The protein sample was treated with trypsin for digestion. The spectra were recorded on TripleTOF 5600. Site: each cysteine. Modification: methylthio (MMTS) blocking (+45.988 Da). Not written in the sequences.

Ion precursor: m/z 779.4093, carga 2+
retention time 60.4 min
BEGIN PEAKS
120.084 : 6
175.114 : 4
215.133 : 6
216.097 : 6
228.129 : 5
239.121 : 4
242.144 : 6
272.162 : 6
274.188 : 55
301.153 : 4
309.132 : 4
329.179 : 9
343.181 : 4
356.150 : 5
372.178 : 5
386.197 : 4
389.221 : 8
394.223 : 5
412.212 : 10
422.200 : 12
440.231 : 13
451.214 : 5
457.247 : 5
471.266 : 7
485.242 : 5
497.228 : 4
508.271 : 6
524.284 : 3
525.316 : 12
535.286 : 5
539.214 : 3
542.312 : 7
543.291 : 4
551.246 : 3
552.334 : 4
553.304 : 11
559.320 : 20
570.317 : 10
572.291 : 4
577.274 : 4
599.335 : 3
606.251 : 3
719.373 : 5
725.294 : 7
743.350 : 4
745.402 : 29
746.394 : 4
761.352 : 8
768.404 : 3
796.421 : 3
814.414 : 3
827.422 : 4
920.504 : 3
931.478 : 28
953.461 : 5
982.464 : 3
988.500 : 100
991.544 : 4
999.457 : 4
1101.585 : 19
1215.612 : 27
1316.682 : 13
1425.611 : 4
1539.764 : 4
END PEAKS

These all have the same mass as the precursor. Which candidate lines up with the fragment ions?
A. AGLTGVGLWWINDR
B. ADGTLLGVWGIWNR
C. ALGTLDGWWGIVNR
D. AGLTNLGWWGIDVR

Answer: D (AGLTNLGWWGIDVR).

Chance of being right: 99%
Ion assignments: int(TN) at 216.097; int(GLT) at 272.162; y2 at 274.188; y3 at 389.221; b5 at 457.247; b6-NH3 at 553.304; y5 at 559.320; b6 at 570.317; y6 at 745.402; y7 at 931.478; b9-NH3 at 982.464; y8 at 988.500; y9 at 1101.585; y10 at 1215.612; y11 at 1316.682